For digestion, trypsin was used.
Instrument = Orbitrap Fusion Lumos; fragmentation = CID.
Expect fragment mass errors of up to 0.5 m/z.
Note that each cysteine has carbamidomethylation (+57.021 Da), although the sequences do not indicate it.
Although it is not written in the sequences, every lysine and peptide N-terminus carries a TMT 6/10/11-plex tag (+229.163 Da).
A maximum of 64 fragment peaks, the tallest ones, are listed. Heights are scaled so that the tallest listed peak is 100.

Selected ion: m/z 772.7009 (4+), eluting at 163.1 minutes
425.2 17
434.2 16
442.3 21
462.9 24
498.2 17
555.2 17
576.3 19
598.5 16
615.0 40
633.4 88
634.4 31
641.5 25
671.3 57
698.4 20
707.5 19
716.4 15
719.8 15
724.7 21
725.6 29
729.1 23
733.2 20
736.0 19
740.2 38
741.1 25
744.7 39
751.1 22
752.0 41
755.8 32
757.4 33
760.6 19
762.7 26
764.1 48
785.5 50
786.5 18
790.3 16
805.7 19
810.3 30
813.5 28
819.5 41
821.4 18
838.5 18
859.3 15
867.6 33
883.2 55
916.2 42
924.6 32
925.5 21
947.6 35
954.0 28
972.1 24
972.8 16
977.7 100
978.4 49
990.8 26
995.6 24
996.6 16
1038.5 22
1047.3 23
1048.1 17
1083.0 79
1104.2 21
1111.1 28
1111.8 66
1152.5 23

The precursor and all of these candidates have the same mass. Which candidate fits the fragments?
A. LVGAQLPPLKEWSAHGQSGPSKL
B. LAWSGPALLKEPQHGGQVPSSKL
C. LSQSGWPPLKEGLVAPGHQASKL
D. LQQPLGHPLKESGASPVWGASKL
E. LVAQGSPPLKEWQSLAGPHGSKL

E
Counting the matched b and y ions gives 10 for A, 9 for B, 6 for C, 10 for D and 28 for E.

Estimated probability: 99%
Explained peaks:
- 442.3: b2 or y11(3+)
- 462.9: y7(2+)
- 576.3: y3
- 598.5: y10(2+)
- 633.4: y4
- 634.4: y4 iso1
- 641.5: b4
- 698.4: b5
- 725.6: b10(2+)
- 755.8: y12(2+)
- 785.5: b6
- 786.5: b6 iso1
- 790.3: b11(2+)
- 819.5: b19(3+) or y13(2+)
- 867.6: y6
- 883.2: b12(2+) or y21(3+)
- 916.2: y22(3+)
- 924.6: y7
- 925.5: y7 iso1
- 990.8: b14(2+)
- 995.6: y8
- 996.6: y8 iso1
- 1047.3: b15(2+)
- 1083.0: b16(2+)
- 1111.1: b17(2+)
- 1152.5: y17(2+)